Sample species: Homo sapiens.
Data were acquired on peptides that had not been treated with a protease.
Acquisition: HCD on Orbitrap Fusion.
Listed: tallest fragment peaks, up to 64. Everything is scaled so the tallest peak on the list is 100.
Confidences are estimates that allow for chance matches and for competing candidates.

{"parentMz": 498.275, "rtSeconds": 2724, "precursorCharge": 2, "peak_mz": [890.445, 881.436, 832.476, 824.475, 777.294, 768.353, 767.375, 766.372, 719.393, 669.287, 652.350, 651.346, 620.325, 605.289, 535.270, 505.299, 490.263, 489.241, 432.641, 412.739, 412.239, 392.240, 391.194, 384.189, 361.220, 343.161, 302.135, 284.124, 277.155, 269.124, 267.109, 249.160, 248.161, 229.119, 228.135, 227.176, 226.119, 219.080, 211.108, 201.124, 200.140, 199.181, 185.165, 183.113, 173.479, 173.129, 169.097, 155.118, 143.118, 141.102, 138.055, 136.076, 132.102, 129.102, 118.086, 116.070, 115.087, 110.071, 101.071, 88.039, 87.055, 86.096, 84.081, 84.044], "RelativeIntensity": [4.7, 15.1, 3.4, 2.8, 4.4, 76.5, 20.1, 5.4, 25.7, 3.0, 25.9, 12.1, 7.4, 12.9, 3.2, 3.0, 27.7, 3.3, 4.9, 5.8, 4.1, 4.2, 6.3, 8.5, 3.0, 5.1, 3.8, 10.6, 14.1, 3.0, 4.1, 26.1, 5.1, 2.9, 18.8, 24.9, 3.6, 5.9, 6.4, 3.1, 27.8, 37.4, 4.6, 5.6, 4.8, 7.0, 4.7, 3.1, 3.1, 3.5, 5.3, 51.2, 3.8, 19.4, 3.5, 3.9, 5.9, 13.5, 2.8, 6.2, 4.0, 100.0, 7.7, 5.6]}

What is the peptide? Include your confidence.
1. YLVDSVAKT	99%

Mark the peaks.
Imm-K-17 = 84.081 | Imm-L/I = 86.096 | Imm-D = 88.039 | Imm-Y = 136.076 | y4-17^2 = 201.124 | y2 = 248.161 | a2 = 249.160 | b2 = 277.155 | int VDS-18 = 284.124 | int VDS = 302.135 | y5 = 505.299 | y6 = 620.325 | y7 = 719.393 | y8 = 832.476
Probably mixed in: NLDPAVHEV (2+), giving y1 = 118.086 | b2 = 228.135 | b3 = 343.161 | y3 = 384.189 | y6 = 651.346 | y7 = 766.372